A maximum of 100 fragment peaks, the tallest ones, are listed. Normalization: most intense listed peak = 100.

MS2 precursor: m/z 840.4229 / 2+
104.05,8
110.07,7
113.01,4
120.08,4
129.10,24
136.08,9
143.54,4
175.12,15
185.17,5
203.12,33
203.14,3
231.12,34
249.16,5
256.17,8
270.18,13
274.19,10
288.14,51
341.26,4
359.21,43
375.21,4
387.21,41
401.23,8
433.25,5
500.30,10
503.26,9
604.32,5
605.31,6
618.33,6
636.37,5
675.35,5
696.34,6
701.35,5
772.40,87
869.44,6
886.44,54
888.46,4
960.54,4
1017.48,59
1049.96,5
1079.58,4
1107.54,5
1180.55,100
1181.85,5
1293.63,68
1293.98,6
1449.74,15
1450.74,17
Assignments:
immonium M 104.05
immonium Y 136.08
y1 175.12
a2 203.12
b2 231.12
internal VGV 256.17
internal GVI 270.18
b3 288.14
a4 359.21
y3 375.21
b4 387.21
internal GVIY 433.25
b5 500.30
y5 503.26
y6 604.32
y7 675.35
y8 772.40
y9 886.44
y10 1017.48
y11 1180.55
y12 1293.63
y14 1449.74
y14 isotope 1450.74
ID: MVGVIYMNPATGAAER
Match probability: 99%
Modified residues: none
Calculated mass: 1678.8171 Da
Error: +8.4 ppm
Explained intensity: 83%
Cleavages seen: 12 of 15
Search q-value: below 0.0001
From protein: Selenocysteine lyase (C3Y92_06890, A0A4P6HK48)
Observed mass: 1678.831 Da

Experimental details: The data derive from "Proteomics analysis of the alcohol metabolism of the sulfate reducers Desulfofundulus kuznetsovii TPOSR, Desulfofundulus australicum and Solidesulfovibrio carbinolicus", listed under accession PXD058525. Recorded for this sample: material: cells; genotype: wild type; treatment: electron donor: ethanol; dose: 20 mM; medium: sulfate basal medium with cobalt and vitamin B12; time: mid-exponential phase. Enzymatic digestion was performed using trypsin. Instrument and fragmentation method: Orbitrap Exploris 480, HCD.